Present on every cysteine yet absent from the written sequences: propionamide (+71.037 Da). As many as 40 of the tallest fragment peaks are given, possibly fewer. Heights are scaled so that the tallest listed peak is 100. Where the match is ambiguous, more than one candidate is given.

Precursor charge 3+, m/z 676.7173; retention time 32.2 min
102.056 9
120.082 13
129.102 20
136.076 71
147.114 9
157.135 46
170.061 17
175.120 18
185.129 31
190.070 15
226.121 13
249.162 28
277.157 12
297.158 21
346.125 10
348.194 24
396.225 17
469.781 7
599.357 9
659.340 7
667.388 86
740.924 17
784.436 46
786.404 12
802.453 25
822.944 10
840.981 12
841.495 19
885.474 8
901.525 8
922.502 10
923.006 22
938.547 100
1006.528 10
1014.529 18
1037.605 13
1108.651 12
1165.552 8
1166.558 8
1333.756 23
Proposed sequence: AIYISFPQAVPNKPVIDR (prob. 0.99)
Molecular formula: C95H150N24O25
Bonds covered: 11 of 17
Order not shown by the fragments: A1-I2, P7-Q8, N12-K13, P14-D17
Annotation:
102.056 9 ?
120.082 13 immonium F
129.102 20 ?
136.076 71 immonium Y
147.114 9 ?
157.135 46 a2
170.061 17 ?
175.120 18 y1
185.129 31 b2
190.070 15 ?
226.121 13 internal-PQ
249.162 28 internal-IY-CO
277.157 12 internal-IY
297.158 21 internal-PQA
346.125 10 ?
348.194 24 b3
396.225 17 internal-PQAV
469.781 7 y8^2
599.357 9 y5
659.340 7 ?
667.388 86 y12^2
740.924 17 y13^2
784.436 46 y14^2
786.404 12 ?
802.453 25 ?
822.944 10 ?
840.981 12 y15^2
841.495 19 y7
885.474 8 ?
901.525 8 ?
922.502 10 y16^2
923.006 22 ?
938.547 100 y8
1006.528 10 ?
1014.529 18 ?
1037.605 13 y9
1108.651 12 y10
1165.552 8 ?
1166.558 8 ?
1333.756 23 y12

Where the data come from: Biological source: Desulfofundulus sp. TPOSR. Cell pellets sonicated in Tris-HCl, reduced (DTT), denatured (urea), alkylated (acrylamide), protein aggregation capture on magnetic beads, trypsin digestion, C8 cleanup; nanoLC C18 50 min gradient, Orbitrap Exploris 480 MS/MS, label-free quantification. Recorded for this sample: strain: TPOSR (DSM 110707); genome: GCF_011393055.1; material: cells; treatment: lactate (20 mM) as electron donor; time: mid-exponential phase. For digestion, trypsin was used. Instrument and fragmentation method: Orbitrap Exploris 480, HCD.